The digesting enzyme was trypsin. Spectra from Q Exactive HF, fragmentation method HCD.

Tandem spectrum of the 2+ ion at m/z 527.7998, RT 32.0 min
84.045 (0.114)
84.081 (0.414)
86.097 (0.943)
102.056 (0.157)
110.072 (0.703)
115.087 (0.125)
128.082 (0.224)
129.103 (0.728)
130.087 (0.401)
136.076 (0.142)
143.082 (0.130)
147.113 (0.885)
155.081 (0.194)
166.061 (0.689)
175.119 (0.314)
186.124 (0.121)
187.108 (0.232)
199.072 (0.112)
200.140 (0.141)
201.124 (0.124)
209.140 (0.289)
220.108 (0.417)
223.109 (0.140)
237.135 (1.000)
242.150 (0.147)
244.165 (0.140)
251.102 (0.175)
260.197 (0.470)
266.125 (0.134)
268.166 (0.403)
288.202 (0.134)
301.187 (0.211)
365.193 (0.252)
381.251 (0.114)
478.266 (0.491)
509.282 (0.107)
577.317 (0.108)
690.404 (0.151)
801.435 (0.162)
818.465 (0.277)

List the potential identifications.
VHQLTSEIK - 0.99

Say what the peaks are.
E-H2O immonium (84.045); K-NH3 immonium (84.081); L/I immonium (86.097); E immonium (102.056); H immonium (110.072); y1-H2O (129.103); y1-NH3 (130.087); y1 (147.113); a2 (209.140); b2 (237.135); int QL (242.150); y2 (260.197); int HQ (266.125); b3 (365.193); y8++ (478.266); y5 (577.317); y6 (690.404); y7-NH3 (801.435); y7 (818.465)